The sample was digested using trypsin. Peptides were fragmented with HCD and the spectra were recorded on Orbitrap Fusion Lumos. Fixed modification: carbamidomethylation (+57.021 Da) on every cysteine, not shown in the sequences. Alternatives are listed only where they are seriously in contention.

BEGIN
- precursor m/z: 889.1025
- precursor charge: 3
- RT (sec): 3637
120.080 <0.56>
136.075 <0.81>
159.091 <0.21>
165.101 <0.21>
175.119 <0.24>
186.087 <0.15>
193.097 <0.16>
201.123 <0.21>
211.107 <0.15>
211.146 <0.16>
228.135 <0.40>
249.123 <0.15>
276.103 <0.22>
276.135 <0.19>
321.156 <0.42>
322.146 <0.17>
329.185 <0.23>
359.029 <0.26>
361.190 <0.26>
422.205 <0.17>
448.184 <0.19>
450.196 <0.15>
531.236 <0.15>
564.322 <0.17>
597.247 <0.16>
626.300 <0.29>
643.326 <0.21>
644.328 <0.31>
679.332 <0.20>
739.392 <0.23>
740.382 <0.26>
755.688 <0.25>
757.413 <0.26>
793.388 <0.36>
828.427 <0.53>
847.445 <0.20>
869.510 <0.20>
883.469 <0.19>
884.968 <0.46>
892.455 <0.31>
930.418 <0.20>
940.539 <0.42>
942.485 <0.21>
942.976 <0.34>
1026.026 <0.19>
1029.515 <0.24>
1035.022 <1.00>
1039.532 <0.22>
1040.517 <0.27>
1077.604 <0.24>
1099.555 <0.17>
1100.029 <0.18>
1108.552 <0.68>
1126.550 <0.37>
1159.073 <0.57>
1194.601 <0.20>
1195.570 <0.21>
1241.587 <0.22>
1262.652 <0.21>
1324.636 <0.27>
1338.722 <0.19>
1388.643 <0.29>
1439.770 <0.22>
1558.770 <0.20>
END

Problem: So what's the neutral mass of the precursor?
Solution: Neutral mass: 2664.286 Da; formula: (m/z − 1.00728) × 3.

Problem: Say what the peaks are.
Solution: 869.510 is y8 | 940.539 is y9 | 1077.604 is y10 | 1338.722 is y12 | 1439.770 is y13 | 828.427 is y15²⁺ | 884.968 is y16²⁺ | 942.485 is y17²⁺ | 1035.022 is y19²⁺ | 1108.552 is y20²⁺ | 1159.073 is y21²⁺ | 186.087 is b3 | 450.196 is b5 | 1026.026 is y19-H2O²⁺ | 1099.555 is y20-H2O²⁺ | 1100.029 is y20-NH3²⁺ | 422.205 is a5 | 448.184 is FGQD internal | 120.080 is imm(F) | 136.075 is imm(Y)

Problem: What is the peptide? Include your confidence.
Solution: GAGYTFGQDISETFNHANGLTLVSR[Label:13C(6)15N(4)]
Confidence in the match: confident, 99%
Runners-up: none

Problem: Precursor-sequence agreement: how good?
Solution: The computed m/z is 889.1009; the error is therefore +1.8 ppm.

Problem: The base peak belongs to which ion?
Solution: Peak m/z 1035.022 -> y19²⁺: the last 19 residues (GQDISETFNHANGLTLVSR), charge 2+.